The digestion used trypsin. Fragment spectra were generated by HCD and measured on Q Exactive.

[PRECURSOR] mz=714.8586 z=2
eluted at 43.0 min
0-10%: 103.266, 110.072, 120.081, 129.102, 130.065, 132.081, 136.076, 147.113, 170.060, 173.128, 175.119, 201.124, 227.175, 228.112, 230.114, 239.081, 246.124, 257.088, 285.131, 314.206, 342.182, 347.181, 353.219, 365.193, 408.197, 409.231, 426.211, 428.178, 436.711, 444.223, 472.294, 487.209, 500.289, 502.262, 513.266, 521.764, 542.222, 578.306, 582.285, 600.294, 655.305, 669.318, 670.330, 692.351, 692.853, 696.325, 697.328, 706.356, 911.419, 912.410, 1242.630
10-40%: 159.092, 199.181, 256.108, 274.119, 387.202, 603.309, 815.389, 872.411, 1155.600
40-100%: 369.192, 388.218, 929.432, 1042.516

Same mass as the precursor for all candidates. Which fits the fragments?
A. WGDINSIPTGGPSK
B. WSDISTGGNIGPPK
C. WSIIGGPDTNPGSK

It's C: WSIIGGPDTNPGSK. The matched b and y ions number 3 for A, 5 for B and 17 for C.

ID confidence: firm, 99%
Peak assignments: 147.113 y1 | 388.218 y4 | 502.262 y5 | 603.309 y6 | 815.389 y8 | 408.197 y8++ | 872.411 y9 | 436.711 y9++ | 929.432 y10 | 1042.516 y11 | 521.764 y11++ | 1155.600 y12 | 578.306 y12++ | 1242.630 y13 | 274.119 b2 | 387.202 b3 | 500.289 b4 | 129.102 y1-H2O | 911.419 y10-H2O | 912.410 y10-NH3 | 256.108 b2-H2O | 369.192 b3-H2O | 246.124 a2 | 472.294 a4 | 173.128 int. SI-CO | 199.181 int. II-CO | 201.124 int. SI | 227.175 int. II | 314.206 int. SII | 428.178 int. PDTN | 159.092 imm. W